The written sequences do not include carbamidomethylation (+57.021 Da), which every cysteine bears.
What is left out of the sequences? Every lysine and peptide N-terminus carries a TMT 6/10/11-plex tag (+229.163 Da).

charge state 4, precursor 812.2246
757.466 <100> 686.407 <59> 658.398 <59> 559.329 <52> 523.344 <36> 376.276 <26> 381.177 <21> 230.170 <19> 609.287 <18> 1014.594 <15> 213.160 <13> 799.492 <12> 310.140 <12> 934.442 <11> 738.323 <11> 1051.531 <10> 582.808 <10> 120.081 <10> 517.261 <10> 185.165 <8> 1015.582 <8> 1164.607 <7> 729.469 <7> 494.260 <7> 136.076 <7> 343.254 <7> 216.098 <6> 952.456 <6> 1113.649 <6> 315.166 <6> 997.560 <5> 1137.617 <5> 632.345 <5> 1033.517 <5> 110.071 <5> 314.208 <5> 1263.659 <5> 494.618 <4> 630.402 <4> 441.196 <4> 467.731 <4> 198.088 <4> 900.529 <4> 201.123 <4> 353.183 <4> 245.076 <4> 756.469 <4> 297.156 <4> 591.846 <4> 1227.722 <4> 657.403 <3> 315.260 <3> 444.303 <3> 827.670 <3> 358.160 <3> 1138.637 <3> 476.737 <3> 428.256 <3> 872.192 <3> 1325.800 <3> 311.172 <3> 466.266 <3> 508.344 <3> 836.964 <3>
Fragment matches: 376.276 is y1 +K; 523.344 is y2 +F; 686.407 is y3 +Y; 799.492 is y4 +I; 1113.649 is y7 +VNT; 1325.800 is y9 +VL; 343.254 is b1 +I; 444.303 is b2 +T; 559.329 is b3 +D; 658.398 is b4 +V; 757.466 is b5 +V; 997.560 is y6-17; 315.260 is a1; 630.402 is a4; 729.469 is a5; 185.165 is int(VL-28); 198.088 is int(NT-18); 201.123 is int(TV); 213.160 is int(VL); 216.098 is int(NT); 245.076 is int(DE); 297.156 is int(VNT-18); 310.140 is int(PPD); 314.208 is int(LTV); 315.166 is int(VNT); 358.160 is int(IDE); 381.177 is int(PPDA); 494.260 is int(PPDAI); 609.287 is int(PPDAID); 120.081 is immonium F; 136.076 is immonium Y; 230.170 is intact tag
Possible sequences:
#1 ITDVVPPDAIDELTVLVLVNTIYFK (almost certain)
Modifications: only the fixed ones
Backbone bonds with an ion: 11 of 24
Neutral mass: 3244.869 Da

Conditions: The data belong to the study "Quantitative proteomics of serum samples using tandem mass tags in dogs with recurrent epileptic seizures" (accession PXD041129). The sample material stems from Canis lupus. Recorded for this sample: material: serum. Protease: trypsin. Acquisition instrument: Q Exactive.